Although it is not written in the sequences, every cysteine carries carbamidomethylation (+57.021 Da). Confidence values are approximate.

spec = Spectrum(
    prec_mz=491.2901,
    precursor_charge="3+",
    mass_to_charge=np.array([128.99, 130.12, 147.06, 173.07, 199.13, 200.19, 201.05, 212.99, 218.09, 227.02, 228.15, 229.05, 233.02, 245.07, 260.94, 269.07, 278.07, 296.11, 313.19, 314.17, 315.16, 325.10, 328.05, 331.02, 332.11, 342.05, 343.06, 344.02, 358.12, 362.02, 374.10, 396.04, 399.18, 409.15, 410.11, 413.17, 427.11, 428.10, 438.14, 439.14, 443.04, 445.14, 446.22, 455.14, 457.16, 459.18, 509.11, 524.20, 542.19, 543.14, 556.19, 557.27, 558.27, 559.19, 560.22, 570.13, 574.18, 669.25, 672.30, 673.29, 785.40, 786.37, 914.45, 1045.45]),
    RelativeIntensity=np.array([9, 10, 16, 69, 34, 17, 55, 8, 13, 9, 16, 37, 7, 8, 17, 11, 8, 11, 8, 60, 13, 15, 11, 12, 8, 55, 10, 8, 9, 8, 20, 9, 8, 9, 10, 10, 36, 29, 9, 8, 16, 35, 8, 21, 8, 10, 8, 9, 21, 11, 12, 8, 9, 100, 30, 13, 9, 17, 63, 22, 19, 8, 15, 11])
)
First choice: TVIIMELINNIAK
Confidence in the match: 99%
Runners-up: none in contention
Modifications: none
Mass error: +0.3 ppm
Share of listed intensity explained: 56%
Bonds covered: 11 of 12
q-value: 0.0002
Measured neutral mass: 1470.848 Da
Residues whose order the peaks leave open: T1-V2
Annotation: [(128.99, "y1-18"), (147.06, "y1"), (173.07, "a2"), (201.05, "b2"), (218.09, "y2"), (296.11, "b3-18"), (313.19, "y3-18"), (314.17, "b3"), (331.02, "y3"), (399.18, "a4"), (409.15, "b4-18"), (427.11, "b4 or y4-18"), (445.14, "y4"), (446.22, "y4+i"), (457.16, "b8^2"), (542.19, "y5-17"), (558.27, "b5"), (559.19, "y5"), (560.22, "y5+i"), (669.25, "b6-18"), (672.30, "y6"), (673.29, "y6+i"), (785.40, "y7"), (786.37, "y7+i"), (914.45, "y8"), (1045.45, "y9")]

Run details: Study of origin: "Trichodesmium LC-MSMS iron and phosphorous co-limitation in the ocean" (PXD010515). Species: Trichodesmium erythraeum IMS101. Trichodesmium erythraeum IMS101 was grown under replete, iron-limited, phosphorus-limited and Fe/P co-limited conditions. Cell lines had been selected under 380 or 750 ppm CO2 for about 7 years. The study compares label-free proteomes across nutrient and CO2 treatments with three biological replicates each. Experimental condition: strain: IMS101. enzyme=trypsin. The mass spectrometer was Orbitrap Fusion. Expect fragment mass errors of up to 0.5 m/z.